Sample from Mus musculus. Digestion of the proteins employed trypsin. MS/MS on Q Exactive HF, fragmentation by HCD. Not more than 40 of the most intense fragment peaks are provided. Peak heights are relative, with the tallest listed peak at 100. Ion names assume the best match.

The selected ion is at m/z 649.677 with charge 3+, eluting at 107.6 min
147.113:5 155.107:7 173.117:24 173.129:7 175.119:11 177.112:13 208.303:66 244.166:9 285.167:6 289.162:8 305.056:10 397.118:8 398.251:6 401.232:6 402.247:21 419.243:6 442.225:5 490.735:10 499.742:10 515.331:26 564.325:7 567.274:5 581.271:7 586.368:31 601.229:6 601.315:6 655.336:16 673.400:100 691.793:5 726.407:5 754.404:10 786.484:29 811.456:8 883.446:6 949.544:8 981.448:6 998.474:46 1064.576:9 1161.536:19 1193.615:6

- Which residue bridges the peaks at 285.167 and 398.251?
  Measured gap 113.084 versus residue mass 113.084: a match to leucine or isoleucine (L/I).

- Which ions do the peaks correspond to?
  175.119: y1, 289.162: y2, 402.247: y3, 515.331: y4, 586.368: y5, 673.400: y6, 786.484: y7, 949.544: y8, 1064.576: y9, 1193.615: y10, 285.167: b2, 398.251: b3, 655.336: b5, 754.404: b6, 883.446: b7, 442.225: b7 2+, 998.474: b8, 499.742: b8 2+, 1161.536: b9, 581.271: b9 2+, 981.448: b8-NH3, 490.735: b8-H2O 2+, 726.407: a6, 601.229: int PC[Carbamidomethyl]VED

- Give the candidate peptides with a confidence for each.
  QRLPC[Carbamidomethyl]VEDYLSAILNR 99%

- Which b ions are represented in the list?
  b2, b3, b5, b6, b7, b8 and b9.